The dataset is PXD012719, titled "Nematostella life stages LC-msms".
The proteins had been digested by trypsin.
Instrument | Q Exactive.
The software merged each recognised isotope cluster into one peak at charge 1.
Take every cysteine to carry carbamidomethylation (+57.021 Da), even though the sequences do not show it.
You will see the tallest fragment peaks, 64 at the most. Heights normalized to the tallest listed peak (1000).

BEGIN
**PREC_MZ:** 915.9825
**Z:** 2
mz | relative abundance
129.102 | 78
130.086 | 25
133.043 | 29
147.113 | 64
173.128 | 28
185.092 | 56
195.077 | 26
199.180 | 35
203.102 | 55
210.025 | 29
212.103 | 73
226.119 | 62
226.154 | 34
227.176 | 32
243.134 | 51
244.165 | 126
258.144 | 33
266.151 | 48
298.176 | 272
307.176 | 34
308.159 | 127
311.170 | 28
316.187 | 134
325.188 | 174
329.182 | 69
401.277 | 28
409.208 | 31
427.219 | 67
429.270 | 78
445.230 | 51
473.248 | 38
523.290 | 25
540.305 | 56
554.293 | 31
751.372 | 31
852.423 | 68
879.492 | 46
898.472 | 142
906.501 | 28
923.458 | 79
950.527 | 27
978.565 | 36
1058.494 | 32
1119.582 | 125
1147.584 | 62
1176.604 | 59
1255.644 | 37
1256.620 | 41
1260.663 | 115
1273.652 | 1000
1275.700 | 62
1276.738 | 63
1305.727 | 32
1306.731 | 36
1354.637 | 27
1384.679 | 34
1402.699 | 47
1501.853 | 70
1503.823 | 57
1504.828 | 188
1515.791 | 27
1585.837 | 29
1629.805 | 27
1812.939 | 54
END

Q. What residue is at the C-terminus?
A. K = lysine.

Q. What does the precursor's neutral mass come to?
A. Take the m/z, subtract 1.00728, multiply what remains by 2, and you get 1829.950 Da.

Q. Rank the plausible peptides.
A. TTIIEPGPVATNFASNAK
Confidence in the match: 99%

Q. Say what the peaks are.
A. 1273.652 (y13+), 298.176 (b3-H2O+), 325.188 (int GPVA), 316.187 (b3+), 1119.582 (y11+), 923.458 (y9+), 429.270 (b4+), 129.102 (y1-H2O+), 852.423 (y8+), 147.113 (y1+), 1176.604 (y12+), 540.305 (b5-H2O+), 185.092 (b2-H2O+), 203.102 (b2+), 243.134 (int IE), 1402.699 (y14+), 1256.620 (y13-NH3+), 1255.644 (y13-H2O+), 199.180 (int II-CO), 1384.679 (y14-H2O+), 227.176 (int II), 751.372 (y7+), 401.277 (a4+), 1515.791 (y15+), 130.086 (y1-NH3+), 523.290 (int PGPVAT)

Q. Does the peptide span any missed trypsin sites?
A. No missed sites.

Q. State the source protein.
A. Retinol dehydrogenase 8 (NEMVEDRAFT_v1g165005, A7S0P8), residues 214 to 231; it is shared, with other genes numbering 1.

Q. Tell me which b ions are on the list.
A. b2, b3 and b4.

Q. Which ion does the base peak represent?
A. The ion at m/z 1273.652 is y13+, corresponding to the last 13 residues (PGPVATNFASNAK), charge 1+.